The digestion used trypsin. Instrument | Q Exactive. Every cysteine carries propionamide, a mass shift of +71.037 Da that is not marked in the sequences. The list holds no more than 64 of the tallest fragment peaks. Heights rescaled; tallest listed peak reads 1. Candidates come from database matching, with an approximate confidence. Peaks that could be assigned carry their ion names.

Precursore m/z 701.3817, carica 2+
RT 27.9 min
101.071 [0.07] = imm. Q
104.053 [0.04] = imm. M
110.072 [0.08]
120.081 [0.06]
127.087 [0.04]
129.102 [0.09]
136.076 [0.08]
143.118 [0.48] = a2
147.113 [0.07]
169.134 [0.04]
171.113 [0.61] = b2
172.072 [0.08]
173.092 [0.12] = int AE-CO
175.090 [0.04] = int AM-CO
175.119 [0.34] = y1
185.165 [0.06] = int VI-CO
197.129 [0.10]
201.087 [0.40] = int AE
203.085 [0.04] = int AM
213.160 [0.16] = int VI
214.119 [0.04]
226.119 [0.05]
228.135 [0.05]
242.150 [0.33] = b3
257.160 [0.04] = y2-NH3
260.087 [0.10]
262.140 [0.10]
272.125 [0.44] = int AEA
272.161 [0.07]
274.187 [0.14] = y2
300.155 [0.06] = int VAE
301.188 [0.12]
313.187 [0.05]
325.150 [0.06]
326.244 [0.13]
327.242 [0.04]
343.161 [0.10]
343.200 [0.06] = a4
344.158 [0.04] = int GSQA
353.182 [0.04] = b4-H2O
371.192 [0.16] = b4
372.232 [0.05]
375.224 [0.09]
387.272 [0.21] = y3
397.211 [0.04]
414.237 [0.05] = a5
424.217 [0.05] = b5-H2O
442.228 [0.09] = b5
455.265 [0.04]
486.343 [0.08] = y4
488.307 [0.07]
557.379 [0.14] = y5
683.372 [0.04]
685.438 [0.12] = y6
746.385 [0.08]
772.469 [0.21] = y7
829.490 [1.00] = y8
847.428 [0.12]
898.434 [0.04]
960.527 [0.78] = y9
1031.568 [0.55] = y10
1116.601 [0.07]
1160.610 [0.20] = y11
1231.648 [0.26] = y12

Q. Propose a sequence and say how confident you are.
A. AVAEAMGSQAVIVR
Estimated probability: 0.99

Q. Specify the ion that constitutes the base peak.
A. Ion: y8. m/z: 829.490. Corresponds to the last 8 residues (GSQAVIVR), charge 1+.